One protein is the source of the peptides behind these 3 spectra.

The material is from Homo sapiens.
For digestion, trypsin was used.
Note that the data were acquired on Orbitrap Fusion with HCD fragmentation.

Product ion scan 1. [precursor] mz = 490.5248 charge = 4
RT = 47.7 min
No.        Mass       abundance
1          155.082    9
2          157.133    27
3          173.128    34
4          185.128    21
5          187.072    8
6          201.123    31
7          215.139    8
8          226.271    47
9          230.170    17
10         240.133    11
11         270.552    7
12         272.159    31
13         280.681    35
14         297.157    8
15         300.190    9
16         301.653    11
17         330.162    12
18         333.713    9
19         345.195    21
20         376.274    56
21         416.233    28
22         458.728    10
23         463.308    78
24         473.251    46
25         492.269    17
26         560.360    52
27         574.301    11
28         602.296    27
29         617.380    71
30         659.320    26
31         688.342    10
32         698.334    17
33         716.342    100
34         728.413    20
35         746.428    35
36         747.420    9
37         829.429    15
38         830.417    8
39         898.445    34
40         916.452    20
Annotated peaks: y1 +K(+229.16) = 376.274, y2 +S = 463.308, y3 +P = 560.360, y3 2+ = 280.681, y4 +G = 617.380, y5 +E = 746.428, b1 +(+229.16)-D = 345.195, b2 +A = 416.233, b3 +G = 473.251, b4 +E = 602.296, b5 +G = 659.320, b6 +G = 716.342, b7 +L = 829.429, b8 +S = 916.452, y4-H2O 2+ = 300.190, y5-H2O = 728.413, b6-H2O = 698.334, b8-H2O = 898.445, a4 = 574.301, a6 = 688.342, internal-GP = 155.082, internal-LA-CO = 157.133, internal-LS-CO = 173.128, internal-LA = 185.128, internal-GE = 187.072, internal-LS = 201.123, internal-SLA = 272.159, tag ion = 230.170
Suggested sequence: (+229.16)-DAGEGGLSLAIEGPSK(+229.16) - confident

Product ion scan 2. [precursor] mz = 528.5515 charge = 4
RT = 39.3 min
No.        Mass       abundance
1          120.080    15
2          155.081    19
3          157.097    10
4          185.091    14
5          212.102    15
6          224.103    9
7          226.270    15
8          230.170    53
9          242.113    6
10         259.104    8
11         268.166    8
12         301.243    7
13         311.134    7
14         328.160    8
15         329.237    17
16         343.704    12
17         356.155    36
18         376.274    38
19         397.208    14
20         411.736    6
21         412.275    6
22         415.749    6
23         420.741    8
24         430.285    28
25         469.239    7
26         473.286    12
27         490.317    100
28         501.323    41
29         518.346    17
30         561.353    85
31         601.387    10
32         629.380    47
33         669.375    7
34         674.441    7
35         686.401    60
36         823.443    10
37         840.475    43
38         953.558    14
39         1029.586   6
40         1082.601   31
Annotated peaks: y1 +K(+229.16) = 376.274, y2 +N = 490.317, y3 +A = 561.353, y4 +I = 674.441, y8 = 1029.586, b1 +(+229.16)-V = 329.237, b2 +T = 430.285, b3 +A = 501.323, b4 +Q = 629.380, b5 +G = 686.401, b7 +PG = 840.475, b8 +L = 953.558, b9 +E = 1082.601, y2-NH3 = 473.286, b2-H2O = 412.275, b5-NH3 = 669.375, b7-NH3 = 823.443, a1 = 301.243, a4 = 601.387, internal-GP = 155.081, internal-PS-CO = 157.097, internal-PS = 185.091, internal-GPG = 212.102, internal-PSG-H2O = 224.103, internal-PSG = 242.113, internal-SGN = 259.104, internal-PGL = 268.166, internal-PSGN = 356.155, internal-PGLE = 397.208, internal-PSGNI = 469.239, tag ion = 230.170
Suggested sequence: (+229.16)-VTAQGPGLEPSGNIANK(+229.16) - confident

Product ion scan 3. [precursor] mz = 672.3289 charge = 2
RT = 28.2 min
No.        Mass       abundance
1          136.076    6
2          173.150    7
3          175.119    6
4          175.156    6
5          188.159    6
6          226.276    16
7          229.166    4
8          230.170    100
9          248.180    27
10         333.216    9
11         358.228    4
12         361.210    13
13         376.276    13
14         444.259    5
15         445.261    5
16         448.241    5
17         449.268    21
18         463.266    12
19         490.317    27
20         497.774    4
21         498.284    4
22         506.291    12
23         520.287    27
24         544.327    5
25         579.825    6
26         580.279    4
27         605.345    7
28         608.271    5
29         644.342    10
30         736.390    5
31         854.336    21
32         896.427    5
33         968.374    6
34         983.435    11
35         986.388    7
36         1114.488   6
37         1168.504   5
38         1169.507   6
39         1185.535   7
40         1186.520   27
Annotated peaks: y1 +K(+229.16) = 376.276, y2 +N = 490.317, y3 +D = 605.345, y4 +M = 736.390, y6 +SC(+57.02) = 983.435, b1 +(+229.16)-M = 361.210, b2 +S = 448.241, b3 +C(+57.02) = 608.271, b5 +MD = 854.336, b6 +N = 968.374, a1 = 333.216, a3 = 580.279, tag ion = 230.170
Suggested sequence: (+229.16)-MSC(+57.02)MDNK(+229.16) - confident

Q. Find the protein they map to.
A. Filamin-A (FLNA, P21333).